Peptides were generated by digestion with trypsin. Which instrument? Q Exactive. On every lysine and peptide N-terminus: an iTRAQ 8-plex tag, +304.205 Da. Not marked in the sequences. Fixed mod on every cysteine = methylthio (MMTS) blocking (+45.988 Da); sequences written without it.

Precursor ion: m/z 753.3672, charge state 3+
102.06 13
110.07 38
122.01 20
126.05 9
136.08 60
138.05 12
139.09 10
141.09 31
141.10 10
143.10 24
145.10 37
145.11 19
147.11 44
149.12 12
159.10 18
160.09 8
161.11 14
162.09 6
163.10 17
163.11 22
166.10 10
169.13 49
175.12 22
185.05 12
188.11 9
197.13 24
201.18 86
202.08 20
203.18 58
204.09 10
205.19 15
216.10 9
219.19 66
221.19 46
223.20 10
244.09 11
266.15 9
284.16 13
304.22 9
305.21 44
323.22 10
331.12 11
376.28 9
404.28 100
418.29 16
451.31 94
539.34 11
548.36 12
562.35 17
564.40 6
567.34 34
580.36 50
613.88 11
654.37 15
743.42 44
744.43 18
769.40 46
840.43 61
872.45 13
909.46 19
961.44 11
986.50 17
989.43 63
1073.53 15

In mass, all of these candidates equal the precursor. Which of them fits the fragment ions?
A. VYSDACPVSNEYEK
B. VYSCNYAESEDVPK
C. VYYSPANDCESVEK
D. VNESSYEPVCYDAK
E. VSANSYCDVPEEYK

Final answer: A, VYSDACPVSNEYEK.

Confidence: almost certain, 99%
Peak assignments: y1 +K at 451.31, y2 +E at 580.36, y3 +Y at 743.42, y4 +E at 872.45, y5 +N at 986.50, y6 +S at 1073.53, b1 +V at 404.28, b2 +Y at 567.34, b3 +S at 654.37, b4 +D at 769.40, b5 +A at 840.43, b6 +C at 989.43, y2-H2O at 562.35, a1 at 376.28, a2 at 539.34, a6 at 961.44, internal PVS-H2O at 266.15, internal PVS at 284.16, internal SNE at 331.12, E immonium at 102.06, Y immonium at 136.08, whole tag at 305.21